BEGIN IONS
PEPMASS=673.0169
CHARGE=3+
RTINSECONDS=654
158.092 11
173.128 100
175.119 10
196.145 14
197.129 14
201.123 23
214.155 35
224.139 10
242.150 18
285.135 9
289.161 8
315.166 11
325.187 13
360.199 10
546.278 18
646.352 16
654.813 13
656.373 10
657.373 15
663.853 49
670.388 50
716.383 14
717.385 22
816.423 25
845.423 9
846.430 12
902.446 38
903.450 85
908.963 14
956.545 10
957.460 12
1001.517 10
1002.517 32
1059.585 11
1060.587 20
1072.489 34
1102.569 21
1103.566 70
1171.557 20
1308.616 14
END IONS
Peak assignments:
y1-NH3	158.092
a2	173.128
y1	175.119
b2	201.123
b3	315.166
y12++	654.813
y6	670.388
y15++	816.423
y17++	908.963
y9	957.460
b10	1060.587
y10	1072.489
y11	1171.557
y12	1308.616
First choice: SINAPILHVN[Deamidated]GDDPEAVVR (near certain)
Theoretical neutral mass: 2016.0276 Da
Precursor error: +0.6 ppm
Bonds covered: 9 of 18
Stretches of unproven order: S1-I2, P5-L7, G11-D13, P14-V18

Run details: Sample conditions: material: bacterial colonies isolated from retail chicken meat; medium: selective agar, microaerobic, 37 °C; extract: whole-cell lysate, in-gel trypsin digest. Digested with trypsin. Spectra from Orbitrap Exploris 240.